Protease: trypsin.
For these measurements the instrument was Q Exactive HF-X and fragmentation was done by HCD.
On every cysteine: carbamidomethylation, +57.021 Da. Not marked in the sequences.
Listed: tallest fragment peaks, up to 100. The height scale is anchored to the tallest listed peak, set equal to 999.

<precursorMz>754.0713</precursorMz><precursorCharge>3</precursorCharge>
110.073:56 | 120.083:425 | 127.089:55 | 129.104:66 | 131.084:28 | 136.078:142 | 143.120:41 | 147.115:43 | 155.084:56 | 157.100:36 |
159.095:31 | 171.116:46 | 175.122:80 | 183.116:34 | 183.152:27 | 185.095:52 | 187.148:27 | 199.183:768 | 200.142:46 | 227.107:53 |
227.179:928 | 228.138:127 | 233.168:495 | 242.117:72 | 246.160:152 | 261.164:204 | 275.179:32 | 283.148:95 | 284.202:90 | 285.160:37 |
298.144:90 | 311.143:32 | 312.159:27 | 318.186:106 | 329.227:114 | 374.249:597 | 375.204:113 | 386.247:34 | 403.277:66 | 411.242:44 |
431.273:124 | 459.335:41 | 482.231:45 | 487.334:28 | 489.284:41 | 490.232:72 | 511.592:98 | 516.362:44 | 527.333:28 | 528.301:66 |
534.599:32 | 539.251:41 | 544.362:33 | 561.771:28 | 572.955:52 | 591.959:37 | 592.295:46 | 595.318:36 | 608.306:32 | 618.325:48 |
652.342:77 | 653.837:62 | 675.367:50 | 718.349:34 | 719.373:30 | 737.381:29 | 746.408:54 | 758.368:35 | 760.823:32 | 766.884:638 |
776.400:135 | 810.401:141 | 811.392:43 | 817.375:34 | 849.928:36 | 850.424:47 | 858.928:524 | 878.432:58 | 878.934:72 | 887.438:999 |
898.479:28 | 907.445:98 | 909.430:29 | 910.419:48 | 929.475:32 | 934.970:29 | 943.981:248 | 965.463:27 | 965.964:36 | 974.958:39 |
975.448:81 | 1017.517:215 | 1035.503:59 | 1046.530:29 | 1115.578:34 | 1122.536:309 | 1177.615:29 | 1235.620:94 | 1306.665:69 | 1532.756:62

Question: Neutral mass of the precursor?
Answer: The value is 2259.192 Da, the product of (m/z − 1.00728) and 3.

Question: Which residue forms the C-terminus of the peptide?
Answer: That is arginine (R).

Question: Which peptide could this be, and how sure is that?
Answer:
* LIFIGPSPEAISQMGTKDEAR | 0.99

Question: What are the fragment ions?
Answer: 120.083 (imm(F)); 127.089 (int. GP-CO); 143.120 (int. IG-CO); 155.084 (int. GP); 157.100 (int. PS-CO); 171.116 (int. IG); 175.122 (y1); 185.095 (int. PS); 199.183 (a2); 227.107 (int. PE); 227.179 (b2); 233.168 (int. IF-CO); 242.117 (int. GPS); 246.160 (y2); 261.164 (int. IF); 298.144 (int. PEA); 318.186 (int. FIG); 374.249 (b3); 375.204 (y3); 431.273 (int. IFIG); 482.231 (int. PSPEA); 487.334 (b4); 490.232 (y4); 516.362 (a5); 544.362 (b5); 561.771 (y10++); 595.318 (int. PSPEAI); 618.325 (y5); 653.837 (y12++); 718.349 (y13++); 719.373 (y6); 758.368 (y14-NH3++); 766.884 (y14++); 776.400 (y7); 810.401 (y15++); 849.928 (y16-H2O++); 850.424 (y16-H2O++ isotope); 858.928 (y16++); 878.432 (y17-H2O++); 878.934 (y17-H2O++ isotope); 887.438 (y17++); 907.445 (y8); 934.970 (y18-H2O++); 943.981 (y18++); 1017.517 (y19++); 1035.503 (y9); 1122.536 (y10); 1235.620 (y11); 1306.665 (y12); 1532.756 (y14)

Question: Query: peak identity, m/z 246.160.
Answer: The peak at m/z 246.160 is the ion y2, which here means the last 2 residues (AR), charge 1+.

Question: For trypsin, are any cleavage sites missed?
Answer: 1 altogether: after K17.